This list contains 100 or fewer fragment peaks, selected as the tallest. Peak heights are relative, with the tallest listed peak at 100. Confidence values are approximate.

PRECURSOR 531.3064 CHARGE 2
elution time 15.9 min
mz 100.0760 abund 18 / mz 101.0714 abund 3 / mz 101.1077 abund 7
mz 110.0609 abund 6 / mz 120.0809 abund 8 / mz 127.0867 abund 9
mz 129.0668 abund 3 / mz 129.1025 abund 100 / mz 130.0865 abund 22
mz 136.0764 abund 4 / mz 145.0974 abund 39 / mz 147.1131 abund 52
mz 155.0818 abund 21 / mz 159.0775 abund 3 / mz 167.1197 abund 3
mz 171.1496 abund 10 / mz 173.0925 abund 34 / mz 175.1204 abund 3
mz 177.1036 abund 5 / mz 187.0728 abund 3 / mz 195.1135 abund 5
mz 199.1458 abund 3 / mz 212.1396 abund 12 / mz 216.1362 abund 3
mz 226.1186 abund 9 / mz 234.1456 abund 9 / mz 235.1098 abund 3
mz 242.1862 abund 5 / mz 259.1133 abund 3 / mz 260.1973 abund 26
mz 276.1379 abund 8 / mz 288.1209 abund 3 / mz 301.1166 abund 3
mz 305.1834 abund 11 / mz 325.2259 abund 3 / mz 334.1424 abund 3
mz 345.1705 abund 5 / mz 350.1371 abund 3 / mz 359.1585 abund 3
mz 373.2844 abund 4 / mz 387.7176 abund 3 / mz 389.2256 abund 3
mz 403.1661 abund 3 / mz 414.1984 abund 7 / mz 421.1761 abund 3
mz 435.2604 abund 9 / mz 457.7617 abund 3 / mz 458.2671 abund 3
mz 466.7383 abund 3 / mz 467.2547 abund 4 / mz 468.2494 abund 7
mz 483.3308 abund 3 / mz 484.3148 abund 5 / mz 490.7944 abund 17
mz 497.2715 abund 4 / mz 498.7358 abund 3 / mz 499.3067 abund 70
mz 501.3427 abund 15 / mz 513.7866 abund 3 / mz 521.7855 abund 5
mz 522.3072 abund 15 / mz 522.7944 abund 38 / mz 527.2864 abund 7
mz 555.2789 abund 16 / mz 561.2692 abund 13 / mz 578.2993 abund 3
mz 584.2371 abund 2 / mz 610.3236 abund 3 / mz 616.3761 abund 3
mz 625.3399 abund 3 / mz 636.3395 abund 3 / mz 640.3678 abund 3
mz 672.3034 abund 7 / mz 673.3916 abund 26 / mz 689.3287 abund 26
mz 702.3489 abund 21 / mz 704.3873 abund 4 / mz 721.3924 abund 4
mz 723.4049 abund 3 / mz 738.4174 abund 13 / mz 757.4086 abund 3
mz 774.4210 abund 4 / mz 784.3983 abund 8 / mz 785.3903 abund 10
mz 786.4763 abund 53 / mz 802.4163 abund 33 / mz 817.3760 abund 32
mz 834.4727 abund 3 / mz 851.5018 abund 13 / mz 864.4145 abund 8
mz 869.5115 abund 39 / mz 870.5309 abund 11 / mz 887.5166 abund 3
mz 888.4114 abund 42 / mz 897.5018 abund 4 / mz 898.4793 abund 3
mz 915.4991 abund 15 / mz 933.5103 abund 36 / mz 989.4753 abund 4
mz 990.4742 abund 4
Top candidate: KM[Oxidation]LGDQLLK (very strong)
PTMs: oxidation on M2
Chemical formula: C46H84N12O14S
Backbone bonds with an ion: 8 of 8
From protein: Elongation factor 1-alpha (tuf, Q6LXI1)
Species: Methanococcus maripaludis
Marked peaks: y1-H2O = 129.10, prec-CH4SO^2 = 499.31, y7 = 786.48, y1 = 147.11, y8-CH4SO = 869.51, prec-NH3^2 = 522.79, y8 = 933.51, b7 = 802.42, y6 = 673.39, y2 = 260.20, b6 = 689.33, y1-NH3 = 130.09, b8 = 915.50, prec-H2O^2 = 522.31, y4 = 501.34, b7-CH4SO = 738.42, b8-CH4SO = 851.50, b5 = 561.27, b2-CH4SO = 212.14, b7-NH3 = 785.39, y8-CH4SO^2 = 435.26, b2 = 276.14, b7-H2O = 784.40, b6-NH3 = 672.30, a1 = 101.11, int(LGDQ) = 414.20, b6^2 = 345.17, y4-NH3 = 484.31, y2-H2O = 242.19, y3 = 373.28, b8-H2O = 897.50, b5-CH4SO = 497.27, y8^2 = 467.25, a7 = 774.42, b2-NH3 = 259.11, b3 = 389.23, b3-CH4SO = 325.23, b8-NH3 = 898.48, Q immonium = 101.07, y4-H2O = 483.33, int(GDQ) = 301.12, y5 = 616.38

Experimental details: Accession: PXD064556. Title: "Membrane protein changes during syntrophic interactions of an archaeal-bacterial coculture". Species listed for the study: Nitratidesulfovibrio vulgaris str. Hildenborough and Methanococcus maripaludis S2. Experimental condition: treatment: monoculture; material: whole cells; medium: CCMA medium, anaerobic, 37 °C; time: stationary phase. The digest was prepared with trypsin. MS2 spectra: HCD, acquired on Orbitrap Exploris 480.